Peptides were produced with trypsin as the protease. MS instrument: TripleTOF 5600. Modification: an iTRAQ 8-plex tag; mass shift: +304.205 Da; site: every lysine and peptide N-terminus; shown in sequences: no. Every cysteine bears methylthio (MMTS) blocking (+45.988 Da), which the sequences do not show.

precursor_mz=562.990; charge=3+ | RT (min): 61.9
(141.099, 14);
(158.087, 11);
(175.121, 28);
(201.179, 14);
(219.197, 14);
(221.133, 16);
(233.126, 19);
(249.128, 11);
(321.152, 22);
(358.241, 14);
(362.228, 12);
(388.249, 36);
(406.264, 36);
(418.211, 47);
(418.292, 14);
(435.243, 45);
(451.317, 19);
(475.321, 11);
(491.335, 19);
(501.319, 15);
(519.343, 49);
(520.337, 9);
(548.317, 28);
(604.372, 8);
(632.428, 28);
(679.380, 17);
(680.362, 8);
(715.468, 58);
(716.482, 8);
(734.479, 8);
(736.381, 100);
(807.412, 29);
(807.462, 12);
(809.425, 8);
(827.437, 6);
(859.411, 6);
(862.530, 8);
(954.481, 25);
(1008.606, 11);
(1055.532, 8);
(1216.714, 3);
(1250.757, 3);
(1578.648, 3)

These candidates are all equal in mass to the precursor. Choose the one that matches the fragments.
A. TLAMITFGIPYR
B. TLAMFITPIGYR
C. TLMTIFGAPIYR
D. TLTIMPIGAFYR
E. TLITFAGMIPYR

Answer: E

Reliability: 99%
What each peak is:
* 175.12 = y1+
* 321.15 = y2-NH3+
* 406.26 = b1+
* 418.21 = y3-NH3+
* 435.24 = y3+
* 519.34 = b2+
* 548.32 = y4+
* 632.43 = b3+
* 715.47 = b4-H2O+
* 736.38 = y6+
* 807.41 = y7+
* 862.53 = b5-H2O+
* 954.48 = y8+
* 1008.61 = b7+
* 1055.53 = y9+